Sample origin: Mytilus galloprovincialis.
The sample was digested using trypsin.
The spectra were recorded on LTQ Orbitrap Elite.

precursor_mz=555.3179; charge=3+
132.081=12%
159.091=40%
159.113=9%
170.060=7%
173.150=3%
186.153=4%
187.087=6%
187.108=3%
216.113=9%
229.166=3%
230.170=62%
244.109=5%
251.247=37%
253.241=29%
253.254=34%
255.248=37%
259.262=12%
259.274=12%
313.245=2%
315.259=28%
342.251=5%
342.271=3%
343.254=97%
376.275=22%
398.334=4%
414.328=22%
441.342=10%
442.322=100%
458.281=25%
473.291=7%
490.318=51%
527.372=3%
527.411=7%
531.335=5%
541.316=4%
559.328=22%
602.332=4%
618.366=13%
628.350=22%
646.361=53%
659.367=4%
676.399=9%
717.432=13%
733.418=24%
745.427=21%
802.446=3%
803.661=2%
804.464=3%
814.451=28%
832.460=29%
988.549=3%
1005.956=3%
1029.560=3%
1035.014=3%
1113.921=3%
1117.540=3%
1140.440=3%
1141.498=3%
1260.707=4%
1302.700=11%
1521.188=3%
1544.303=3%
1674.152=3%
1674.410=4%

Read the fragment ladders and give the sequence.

The precursor's neutral mass is 1662.932 Da, given m/z 555.3179 and charge 3+.

For the y series, read from the C-terminus and start from water plus a proton (19.018):
y1 376.275: +357.257 = K(+229.16)
y2 490.318: +114.043 = N
y3 676.399: +186.081 = W
y4 733.418: +57.019 = G
From: last y ion; to: whole peptide (MH+); difference: 930.52 = an unread stretch

We read the b series from the N-terminus, starting from a proton (1.007):
b1 343.254: +342.247 = L/I with the terminal +229.16
b2 458.281: +115.027 = D
b3 559.328: +101.047 = T
b4 646.361: +87.033 = S
b5 745.427: +99.066 = V
b6 832.460: +87.033 = S
b 988.549: +156.089 = a gap that could be R, or G + V
MH+ minus water minus the last b ion: 657.38 = an unread stretch

Given the precursor mass, the b ion at 832.460 and the y ion at 733.418 break bonds that are 99.07 apart: V

Matched peptide: (tmt)-LDTSVSVGWNK(tmt). Calculated mass: 1662.935 Da. Telling L from I takes more than these masses.

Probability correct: 99%
Peak annotations: 376.275 = y1 | 490.318 = y2 | 676.399 = y3 | 733.418 = y4 | 343.254 = b1 | 458.281 = b2 | 559.328 = b3 | 646.361 = b4 | 745.427 = b5 | 832.460 = b6 | 988.549 = b8 | 473.291 = y2-NH3 | 659.367 = y3-NH3 | 541.316 = b3-H2O | 628.350 = b4-H2O | 814.451 = b6-H2O | 315.259 = a1 | 531.335 = a3 | 618.366 = a4 | 717.432 = a5 | 804.464 = a6 | 159.113 = int SV-CO | 187.108 = int SV | 216.113 = int GW-CO | 244.109 = int GW | 159.091 = imm. W | 230.170 = cleaved tag